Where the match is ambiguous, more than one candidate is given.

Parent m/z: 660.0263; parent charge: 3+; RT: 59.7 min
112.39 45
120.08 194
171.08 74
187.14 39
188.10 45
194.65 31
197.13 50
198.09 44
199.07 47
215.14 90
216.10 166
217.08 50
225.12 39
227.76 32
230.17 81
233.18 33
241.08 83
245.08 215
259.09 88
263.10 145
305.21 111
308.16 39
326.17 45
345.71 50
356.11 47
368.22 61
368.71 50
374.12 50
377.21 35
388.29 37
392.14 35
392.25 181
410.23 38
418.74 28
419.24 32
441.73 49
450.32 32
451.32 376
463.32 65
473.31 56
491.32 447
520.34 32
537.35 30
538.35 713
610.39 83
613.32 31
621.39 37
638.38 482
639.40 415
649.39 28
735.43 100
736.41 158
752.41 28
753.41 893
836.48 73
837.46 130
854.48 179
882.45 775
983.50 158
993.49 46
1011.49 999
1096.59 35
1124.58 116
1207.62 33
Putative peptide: [TMTpro]-SVFDEELTNTSK[TMTpro] [0.99]
PTMs: a TMTpro tag on the N-terminus and a TMTpro tag on K12 | Molecular formula: C74[13C]14H142N16[15N]4O30 | Mass error: +1.0 ppm | Explained intensity: 91% | Bonds covered: 10 of 11 | Protein match: Probable ATP-dependent RNA helicase DDX27 (DDX27, Q96GQ7) | Organism: Homo sapiens | Neutral mass: 1977.057 Da | Residues the ladder does not order: T8-N9
Peak assignments:
112.39 45 none
120.08 194 immonium F
171.08 74 none
187.14 39 internal LT-CO
188.10 45 internal TN-CO
194.65 31 none
197.13 50 internal LT-H2O
198.09 44 internal TN-H2O
199.07 47 none
215.14 90 internal LT
216.10 166 internal TN
217.08 50 internal DE-CO
225.12 39 none
227.76 32 none
230.17 81 none
233.18 33 none
241.08 83 internal EE-H2O
245.08 215 internal DE
259.09 88 internal EE
263.10 145 internal FD
305.21 111 tag ion
308.16 39 none
326.17 45 none
345.71 50 none
356.11 47 internal DEE-H2O
368.22 61 y4-H2O²⁺
368.71 50 y4-NH3²⁺
374.12 50 internal DEE
377.21 35 none
388.29 37 none
392.14 35 internal FDE
392.25 181 b1
410.23 38 none
418.74 28 y5-H2O²⁺
419.24 32 y5-NH3²⁺
441.73 49 none
450.32 32 none
451.32 376 y1
463.32 65 a2
473.31 56 b2-H2O
491.32 447 b2
520.34 32 y2-H2O
537.35 30 none
538.35 713 y2
610.39 83 a3
613.32 31 none
621.39 37 y3-H2O
638.38 482 b3
639.40 415 y3
649.39 28 none
735.43 100 y4-H2O
736.41 158 y4-NH3
752.41 28 none
753.41 893 b4
836.48 73 y5-H2O
837.46 130 y5-NH3
854.48 179 y5
882.45 775 b5
983.50 158 a6
993.49 46 b6-H2O
1011.49 999 b6
1096.59 35 a7
1124.58 116 b7
1207.62 33 b8-H2O

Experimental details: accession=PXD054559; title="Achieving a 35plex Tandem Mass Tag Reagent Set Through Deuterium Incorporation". The sample comes from Homo sapiens. Sample details: material: cells. Digestion enzyme: trypsin. Fragmentation method: HCD.